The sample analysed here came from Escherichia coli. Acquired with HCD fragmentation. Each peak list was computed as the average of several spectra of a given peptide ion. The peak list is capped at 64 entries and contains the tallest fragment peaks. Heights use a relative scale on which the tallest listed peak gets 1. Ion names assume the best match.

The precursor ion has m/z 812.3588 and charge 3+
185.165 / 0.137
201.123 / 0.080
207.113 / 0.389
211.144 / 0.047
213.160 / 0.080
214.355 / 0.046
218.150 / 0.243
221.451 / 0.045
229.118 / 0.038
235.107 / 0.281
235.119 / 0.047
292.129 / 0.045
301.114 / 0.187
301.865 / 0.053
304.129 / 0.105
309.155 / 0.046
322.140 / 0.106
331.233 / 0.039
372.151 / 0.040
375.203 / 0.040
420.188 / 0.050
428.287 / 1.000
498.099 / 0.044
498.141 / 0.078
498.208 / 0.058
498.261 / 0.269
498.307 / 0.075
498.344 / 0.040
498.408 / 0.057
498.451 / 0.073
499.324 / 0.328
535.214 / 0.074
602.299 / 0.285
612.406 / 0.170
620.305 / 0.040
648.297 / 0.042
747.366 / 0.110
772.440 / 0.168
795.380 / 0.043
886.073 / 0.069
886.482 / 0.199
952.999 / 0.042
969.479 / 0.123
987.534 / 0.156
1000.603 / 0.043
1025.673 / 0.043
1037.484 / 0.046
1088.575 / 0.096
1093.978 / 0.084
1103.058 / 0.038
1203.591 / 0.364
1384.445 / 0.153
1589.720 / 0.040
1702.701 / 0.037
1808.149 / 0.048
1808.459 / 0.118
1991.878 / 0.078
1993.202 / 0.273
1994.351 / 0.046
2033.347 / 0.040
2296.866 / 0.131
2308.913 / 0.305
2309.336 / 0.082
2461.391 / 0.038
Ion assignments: 218.150: y2 +AK | 331.233: y3 +L | 428.287: y4 +P | 499.324: y5 +A | 612.406: y6 +L | 772.440: y7 +C(cam) | 886.482: y8 +N | 987.534: y9 +T | 1088.575: y10 +T | 235.107: b2 +YA | 292.129: b3 +G | 420.188: b4 +Q | 535.214: b5 +D | 648.297: b6 +I | 747.366: b7 +V | 201.123: y2-NH3 | 207.113: a2 | 620.305: a6 | 185.165: int. IV-CO | 211.144: int. PL | 213.160: int. IV | 229.118: int. DI | 301.114: int. GQD | 372.151: int. AGQD
Best candidate: YAGQDIVSN(deam)AS(ph)C(cam)TTNC(cam)LAPLAK [moderate, 65%]; YAGQDIVS(ph)N(deam)ASC(cam)TTNC(cam)LAPLAK [very weak, 30%]
These differ only in where the modification sits.
Protein: Glyceraldehyde-3-phosphate dehydrogenase A (gapA, P0A9B2)
Location: 139-160